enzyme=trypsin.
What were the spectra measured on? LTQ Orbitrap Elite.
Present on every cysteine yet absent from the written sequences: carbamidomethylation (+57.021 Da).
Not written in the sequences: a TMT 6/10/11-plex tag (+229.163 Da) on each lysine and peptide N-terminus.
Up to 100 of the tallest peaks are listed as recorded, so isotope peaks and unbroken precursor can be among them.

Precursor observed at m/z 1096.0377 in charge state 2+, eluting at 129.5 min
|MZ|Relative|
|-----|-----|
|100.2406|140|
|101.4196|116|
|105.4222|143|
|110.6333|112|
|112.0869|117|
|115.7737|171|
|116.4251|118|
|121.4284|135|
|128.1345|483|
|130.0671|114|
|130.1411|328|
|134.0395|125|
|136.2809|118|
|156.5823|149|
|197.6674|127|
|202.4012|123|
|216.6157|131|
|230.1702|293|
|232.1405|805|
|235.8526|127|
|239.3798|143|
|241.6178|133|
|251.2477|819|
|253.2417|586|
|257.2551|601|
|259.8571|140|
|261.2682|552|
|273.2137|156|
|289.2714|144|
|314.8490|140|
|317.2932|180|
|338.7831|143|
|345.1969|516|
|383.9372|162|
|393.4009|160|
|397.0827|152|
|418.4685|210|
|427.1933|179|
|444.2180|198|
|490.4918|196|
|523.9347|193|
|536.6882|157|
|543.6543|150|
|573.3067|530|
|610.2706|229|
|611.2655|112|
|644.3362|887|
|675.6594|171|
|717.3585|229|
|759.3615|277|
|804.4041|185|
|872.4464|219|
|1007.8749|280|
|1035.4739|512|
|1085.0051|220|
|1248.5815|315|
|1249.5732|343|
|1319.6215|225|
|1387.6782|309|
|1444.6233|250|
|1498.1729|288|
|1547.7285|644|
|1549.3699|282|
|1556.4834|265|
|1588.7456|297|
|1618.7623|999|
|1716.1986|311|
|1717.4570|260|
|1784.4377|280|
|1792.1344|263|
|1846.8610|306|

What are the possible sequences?
DLDGSSSGSVNAIDLSPDGR [99%]

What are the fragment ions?
112.0869: immonium R-NH3
128.1345: reporter
130.1411: reporter
230.1702: cleaved tag
232.1405: y2
345.1969: b1
427.1933: y4-NH3
444.2180: y4
573.3067: b3
644.3362: y6
717.3585: b5
759.3615: y7
872.4464: y8
1035.4739: b9
1248.5815: b11
1319.6215: b12
1387.6782: y14
1547.7285: b14
1618.7623: y17
1846.8610: y19

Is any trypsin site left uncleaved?
Missed cleavages: none.